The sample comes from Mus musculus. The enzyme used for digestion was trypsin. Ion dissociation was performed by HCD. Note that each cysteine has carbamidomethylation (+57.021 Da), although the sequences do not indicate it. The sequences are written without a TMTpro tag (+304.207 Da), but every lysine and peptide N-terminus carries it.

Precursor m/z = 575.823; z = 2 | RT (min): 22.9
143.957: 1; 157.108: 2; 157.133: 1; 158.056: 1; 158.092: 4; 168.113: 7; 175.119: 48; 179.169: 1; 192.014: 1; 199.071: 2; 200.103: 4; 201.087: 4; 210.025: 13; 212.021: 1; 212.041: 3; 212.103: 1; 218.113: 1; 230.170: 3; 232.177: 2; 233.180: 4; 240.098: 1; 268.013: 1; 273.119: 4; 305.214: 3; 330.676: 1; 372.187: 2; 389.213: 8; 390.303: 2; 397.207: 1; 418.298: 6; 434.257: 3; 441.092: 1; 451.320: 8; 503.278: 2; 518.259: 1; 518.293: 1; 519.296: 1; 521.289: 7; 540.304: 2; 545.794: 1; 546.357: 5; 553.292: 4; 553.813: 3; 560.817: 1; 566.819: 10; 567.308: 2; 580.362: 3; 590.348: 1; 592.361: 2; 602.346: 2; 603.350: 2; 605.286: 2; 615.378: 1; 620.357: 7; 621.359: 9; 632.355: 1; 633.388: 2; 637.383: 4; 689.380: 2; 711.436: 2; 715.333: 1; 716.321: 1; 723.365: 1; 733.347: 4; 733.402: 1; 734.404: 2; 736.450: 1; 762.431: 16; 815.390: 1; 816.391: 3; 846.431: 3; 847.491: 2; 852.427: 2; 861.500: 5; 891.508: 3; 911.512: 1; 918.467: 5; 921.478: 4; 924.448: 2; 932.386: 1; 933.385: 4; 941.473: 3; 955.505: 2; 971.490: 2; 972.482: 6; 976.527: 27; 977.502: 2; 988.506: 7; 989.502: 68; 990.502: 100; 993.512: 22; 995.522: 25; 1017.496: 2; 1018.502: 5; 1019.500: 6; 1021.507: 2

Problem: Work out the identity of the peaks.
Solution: 175.119 (y1), 389.213 (y3), 518.259 (y4), 605.286 (y5), 733.347 (y6), 418.298 (b1), 546.357 (b2), 633.388 (b3), 762.431 (b4), 861.500 (b5), 976.527 (b6), 157.108 (y1-H2O), 158.092 (y1-NH3), 273.119 (y2-NH3), 372.187 (y3-NH3), 715.333 (y6-H2O), 716.321 (y6-NH3), 615.378 (b3-H2O), 390.303 (a1), 566.819 (p-H2O++), 567.308 (p-NH3++), 305.214 (tag ion)

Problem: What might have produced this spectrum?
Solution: LQSEVDR (99%)